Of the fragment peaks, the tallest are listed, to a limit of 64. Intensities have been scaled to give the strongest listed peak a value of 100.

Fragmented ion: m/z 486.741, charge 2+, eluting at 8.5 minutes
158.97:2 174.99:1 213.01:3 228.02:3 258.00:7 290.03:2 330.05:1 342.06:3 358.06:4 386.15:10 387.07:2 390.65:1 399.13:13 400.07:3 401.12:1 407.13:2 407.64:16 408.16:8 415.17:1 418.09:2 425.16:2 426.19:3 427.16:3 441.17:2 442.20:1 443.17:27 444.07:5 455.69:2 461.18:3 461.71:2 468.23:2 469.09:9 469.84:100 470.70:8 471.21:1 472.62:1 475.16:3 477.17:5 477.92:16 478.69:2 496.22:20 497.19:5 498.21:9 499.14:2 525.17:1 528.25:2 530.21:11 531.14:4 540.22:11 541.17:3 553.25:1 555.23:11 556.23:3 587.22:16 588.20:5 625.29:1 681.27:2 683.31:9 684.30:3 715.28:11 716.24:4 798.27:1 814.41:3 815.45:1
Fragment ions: 258.00 is b3 | 290.03 is y2 | 443.17 is y8++ | 477.92 is precursor-H2O++ | 683.31 is b7 | 684.30 is b7 13C | 715.28 is y6 | 716.24 is y6 13C
Top hit: SGIPQAEDR, possible

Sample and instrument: Origin (species): Homo sapiens. Recorded for this sample: material: blood serum; extract: monomeric IgA1 fraction. Digestion was done with trypsin. MS used: LTQ Orbitrap Velos. Fragment tolerance: 0.5 m/z.